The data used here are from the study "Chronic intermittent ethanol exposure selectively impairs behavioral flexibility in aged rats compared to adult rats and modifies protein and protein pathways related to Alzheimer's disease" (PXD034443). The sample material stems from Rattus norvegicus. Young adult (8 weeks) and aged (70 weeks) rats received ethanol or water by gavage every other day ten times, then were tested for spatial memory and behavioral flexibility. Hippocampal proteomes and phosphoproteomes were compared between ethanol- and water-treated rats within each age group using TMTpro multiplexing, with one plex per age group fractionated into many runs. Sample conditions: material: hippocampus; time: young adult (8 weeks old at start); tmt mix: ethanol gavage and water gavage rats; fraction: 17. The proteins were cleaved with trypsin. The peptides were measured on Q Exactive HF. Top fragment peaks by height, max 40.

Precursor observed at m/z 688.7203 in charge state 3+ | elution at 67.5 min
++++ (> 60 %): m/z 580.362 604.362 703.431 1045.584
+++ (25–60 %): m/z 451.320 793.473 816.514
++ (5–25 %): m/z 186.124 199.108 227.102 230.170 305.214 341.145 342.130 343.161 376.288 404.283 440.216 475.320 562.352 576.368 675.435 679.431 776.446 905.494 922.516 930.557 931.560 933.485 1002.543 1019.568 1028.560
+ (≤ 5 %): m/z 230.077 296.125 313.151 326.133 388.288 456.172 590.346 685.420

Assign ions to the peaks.
451.32 -> y1, 580.36 -> y2, 679.43 -> y3, 793.47 -> y4, 922.52 -> y5, 1019.57 -> y6, 404.28 -> b1, 475.32 -> b2, 604.36 -> b3, 703.43 -> b4, 816.51 -> b5, 930.56 -> b6, 1045.58 -> b7, 562.35 -> y2-H2O, 776.45 -> y4-NH3, 905.49 -> y5-NH3, 1002.54 -> y6-NH3, 685.42 -> b4-H2O, 1028.56 -> b7-NH3, 376.29 -> a1, 576.37 -> a3, 675.44 -> a4, 199.11 -> internal-PE-CO, 227.10 -> internal-PE, 230.08 -> internal-ND, 341.15 -> internal-PEN, 342.13 -> internal-DPE, 343.16 -> internal-LND, 440.22 -> internal-LNDP, 456.17 -> internal-NDPE, 305.21 -> whole tag

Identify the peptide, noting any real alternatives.
[+304.2071]-VAEVLNDPENVEK[+304.2071]
Match confidence: 0.99

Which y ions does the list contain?
y1, y2, y3, y4, y5 and y6.

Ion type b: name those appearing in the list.
b1, b2, b3, b4, b5, b6 and b7.